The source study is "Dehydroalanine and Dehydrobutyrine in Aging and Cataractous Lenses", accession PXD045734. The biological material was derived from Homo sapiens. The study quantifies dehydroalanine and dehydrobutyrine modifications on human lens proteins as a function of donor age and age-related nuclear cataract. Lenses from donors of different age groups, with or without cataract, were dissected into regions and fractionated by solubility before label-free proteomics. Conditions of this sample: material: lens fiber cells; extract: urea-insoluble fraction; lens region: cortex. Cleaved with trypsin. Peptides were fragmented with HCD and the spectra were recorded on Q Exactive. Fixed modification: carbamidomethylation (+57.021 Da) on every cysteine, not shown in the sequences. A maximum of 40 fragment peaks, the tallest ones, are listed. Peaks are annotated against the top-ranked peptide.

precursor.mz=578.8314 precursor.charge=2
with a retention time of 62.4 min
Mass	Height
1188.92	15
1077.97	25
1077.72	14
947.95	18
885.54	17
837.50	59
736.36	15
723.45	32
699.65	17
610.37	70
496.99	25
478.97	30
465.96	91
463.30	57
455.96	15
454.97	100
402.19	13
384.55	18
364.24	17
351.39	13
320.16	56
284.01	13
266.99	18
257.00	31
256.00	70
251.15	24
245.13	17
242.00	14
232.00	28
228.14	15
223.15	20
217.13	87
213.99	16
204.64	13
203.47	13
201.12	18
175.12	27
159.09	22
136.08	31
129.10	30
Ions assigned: 223.15 = a2+; 251.15 = b2+; 320.16 = y3+; 364.24 = b3+; 463.30 = b4+; 610.37 = b5+; 723.45 = b6+; 837.50 = b7+
Best match: HLLVFINPFG - 99%
Mods: none
Calculated mass: 1155.6441 Da
Error: +3.6 ppm
Share of listed intensity explained: 27%
Bond coverage: 6 of 9
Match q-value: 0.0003
Protein match: Ceramide kinase (CERK, Q8TCT0)
Residues: 132-141
Observed mass: 1155.648 Da
Peptide ends: one end was not made by the enzyme
Residues whose order the peaks leave open: H1-L2, P8-G10